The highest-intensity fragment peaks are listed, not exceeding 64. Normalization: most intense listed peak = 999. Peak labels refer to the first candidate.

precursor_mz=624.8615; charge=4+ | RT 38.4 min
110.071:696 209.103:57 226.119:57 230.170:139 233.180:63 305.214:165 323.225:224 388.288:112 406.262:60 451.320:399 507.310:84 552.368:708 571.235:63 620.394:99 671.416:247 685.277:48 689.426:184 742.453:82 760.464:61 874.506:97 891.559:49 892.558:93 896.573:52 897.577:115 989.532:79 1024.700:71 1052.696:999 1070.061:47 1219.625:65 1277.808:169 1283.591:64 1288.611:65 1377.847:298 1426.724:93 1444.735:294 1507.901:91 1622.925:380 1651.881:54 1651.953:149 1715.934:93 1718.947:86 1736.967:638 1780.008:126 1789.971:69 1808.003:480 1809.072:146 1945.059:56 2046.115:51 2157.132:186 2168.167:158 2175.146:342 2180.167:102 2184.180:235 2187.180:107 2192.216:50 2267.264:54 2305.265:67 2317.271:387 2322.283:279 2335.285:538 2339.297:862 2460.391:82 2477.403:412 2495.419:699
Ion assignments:
mz,ion
451.32,y1
552.37,y2
689.43,y3
760.46,y4
874.51,y5
989.53,y6
1219.63,y8
1444.74,y10
406.26,b1
507.31,b2
620.39,b3
1052.70,b4
1277.81,b6
1507.90,b8
1622.93,b9
1736.97,b10
1808.00,b11
1945.06,b12
2046.12,b13
671.42,y3-H2O
742.45,y4-H2O
1426.72,y10-H2O
1718.95,b10-H2O
1024.70,a4
1780.01,a11
209.10,int AH
226.12,int PQ
571.24,int PQTEN[Deamidated]
685.28,int PQTEN[Deamidated]N
110.07,Imm-H
305.21,tag ion
Best candidate: [TMTpro]-TTIK[TMTpro]PQTEN[Deamidated]NAHTK[TMTpro] - fairly high, 95%
Mods: a TMTpro tag on the N-terminus, a TMTpro tag on K4, deamidation on N9 and a TMTpro tag on K14
Formula: C90[13C]21H185N23[15N]6O34
Mass error: +0.1 ppm
Cleavages seen: 11 of 13
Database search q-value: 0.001
Source protein: BTB/POZ domain-containing protein 8 (Btbd8, D4A0X3)
Neutral mass: 2495.417 Da
Stretches of unproven order: P5-Q6, T7-E8

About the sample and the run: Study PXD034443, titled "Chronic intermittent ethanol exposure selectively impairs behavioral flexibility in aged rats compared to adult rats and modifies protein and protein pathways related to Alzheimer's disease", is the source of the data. The biological source of the sample is Rattus norvegicus. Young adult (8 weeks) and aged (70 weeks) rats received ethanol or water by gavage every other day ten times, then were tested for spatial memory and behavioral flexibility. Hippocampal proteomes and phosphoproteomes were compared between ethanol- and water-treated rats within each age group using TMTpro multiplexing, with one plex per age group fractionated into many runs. Sample details: material: hippocampus; time: young adult (8 weeks old at start); tmt mix: ethanol gavage and water gavage rats; fraction: 7. The protease used was trypsin. Spectrometer: Q Exactive HF.